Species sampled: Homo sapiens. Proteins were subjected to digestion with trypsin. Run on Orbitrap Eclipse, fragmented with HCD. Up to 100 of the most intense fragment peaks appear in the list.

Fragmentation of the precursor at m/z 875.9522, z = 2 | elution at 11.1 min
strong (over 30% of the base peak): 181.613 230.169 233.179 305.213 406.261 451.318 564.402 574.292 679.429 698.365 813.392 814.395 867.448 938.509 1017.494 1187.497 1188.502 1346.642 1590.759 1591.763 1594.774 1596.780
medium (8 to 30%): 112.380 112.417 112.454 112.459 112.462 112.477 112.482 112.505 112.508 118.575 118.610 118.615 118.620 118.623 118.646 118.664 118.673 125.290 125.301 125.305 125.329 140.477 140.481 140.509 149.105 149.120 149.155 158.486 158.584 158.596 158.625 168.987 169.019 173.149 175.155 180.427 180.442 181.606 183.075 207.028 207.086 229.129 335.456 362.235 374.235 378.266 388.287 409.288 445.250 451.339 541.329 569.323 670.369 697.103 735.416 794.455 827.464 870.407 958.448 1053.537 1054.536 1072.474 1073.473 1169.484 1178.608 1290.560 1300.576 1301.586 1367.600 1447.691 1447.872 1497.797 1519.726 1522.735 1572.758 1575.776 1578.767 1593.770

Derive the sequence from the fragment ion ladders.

Charge 2+ and m/z 875.9522 put the neutral mass of the precursor at 1749.890 Da.

y-ion series, C-terminus onward, starting at 19.018 (water plus a proton):
y1 451.318: +432.300 = K(+304.21)
y2 564.402: +113.084 = L/I
y3 679.429: +115.027 = D
y4 794.455: +115.026 = D
y6 938.509: +144.054 = possibly G + S
y7 1053.537: +115.028 = D
End of the y ladder to MH+: 697.36 = an unresolved gap

b ladder (N-terminus first), start = proton (1.007):
b1 406.261: +405.254 = T with the terminal +304.21
b2 569.323: +163.062 = Y
b3 698.365: +129.042 = E
b4 813.392: +115.027 = D
b5 870.407: +57.015 = G
b7 1072.474: +202.067 = possibly A + M, or D + S
b8 1187.497: +115.023 = D
b9 1300.576: +113.079 = L/I
Last b ion to MH+ minus water: 432.31 = K(+304.21)

From b 870.407, y 794.455 and the neutral mass: 87.04 = S

The peptide comes out as (+304.21)-TYEDGSDDLK(+304.21), calculated mass 1749.892 Da. The mass differences alone cannot distinguish L from I.

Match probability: 99%
Peak annotations:
305.213	tag ion
378.266	a1
406.261	b1
451.318	y1
541.329	a2
564.402	y2
569.323	b2
670.369	a3
679.429	y3
698.365	b3
794.455	y4
813.392	b4
814.395	b4 isotope
870.407	b5
938.509	y6
1053.537	y7
1072.474	b7
1073.473	b7 isotope
1169.484	b8-H2O
1187.497	b8
1300.576	b9
1301.586	b9 isotope